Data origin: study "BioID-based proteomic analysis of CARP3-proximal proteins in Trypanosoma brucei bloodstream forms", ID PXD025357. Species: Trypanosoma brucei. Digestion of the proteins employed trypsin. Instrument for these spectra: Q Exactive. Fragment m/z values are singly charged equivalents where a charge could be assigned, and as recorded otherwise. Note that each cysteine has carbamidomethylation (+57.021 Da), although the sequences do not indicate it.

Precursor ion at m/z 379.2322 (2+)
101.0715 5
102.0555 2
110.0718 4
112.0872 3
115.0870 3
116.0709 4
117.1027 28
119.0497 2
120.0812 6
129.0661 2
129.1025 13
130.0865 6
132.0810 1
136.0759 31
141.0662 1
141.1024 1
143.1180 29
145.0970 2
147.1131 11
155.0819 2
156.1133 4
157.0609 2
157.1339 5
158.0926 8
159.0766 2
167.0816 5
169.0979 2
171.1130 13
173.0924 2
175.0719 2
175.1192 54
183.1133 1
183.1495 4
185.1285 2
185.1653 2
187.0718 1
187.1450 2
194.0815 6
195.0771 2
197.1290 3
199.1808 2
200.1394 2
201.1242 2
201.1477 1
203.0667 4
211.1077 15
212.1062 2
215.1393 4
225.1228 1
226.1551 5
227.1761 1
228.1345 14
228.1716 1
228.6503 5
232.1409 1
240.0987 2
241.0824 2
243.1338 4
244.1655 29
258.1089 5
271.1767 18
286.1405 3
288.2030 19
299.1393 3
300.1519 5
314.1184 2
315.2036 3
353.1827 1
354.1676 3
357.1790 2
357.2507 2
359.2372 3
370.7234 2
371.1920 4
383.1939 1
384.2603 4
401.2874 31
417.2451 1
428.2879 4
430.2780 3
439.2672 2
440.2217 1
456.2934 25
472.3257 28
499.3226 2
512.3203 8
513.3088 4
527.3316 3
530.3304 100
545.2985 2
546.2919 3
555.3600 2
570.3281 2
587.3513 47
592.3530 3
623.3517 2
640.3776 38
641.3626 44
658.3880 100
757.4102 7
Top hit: VADAIIR (0.99)
PTMs: none | Molecular formula: C33H60N10O10 | Theoretical neutral mass: 756.4494 Da | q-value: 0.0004 | Taxon: Trypanosoma brucei | Observed mass: 756.450 Da | Order not fixed by the main ion series: none
Labelled peaks: 658.3880 y6; 175.1192 y1; 587.3513 y5; 641.3626 y6-17; 640.3776 y6-18; 401.2874 y3; 143.1180 a2; 472.3257 y4; 288.2030 y2; 271.1767 y2-17; 171.1130 b2; 158.0926 y1-17; 258.1089 internal ADA; 157.1339 internal AI-28; 371.1920 internal ADAI; 384.2603 y3-17; 286.1405 b3; 112.0872 imm R-17; 185.1285 internal AI; 357.1790 b4; 199.1808 internal II-28; 570.3281 y5-17; 159.0766 internal AD-28; 370.7234 precursor-17^2+; 187.0718 internal AD; 227.1761 internal II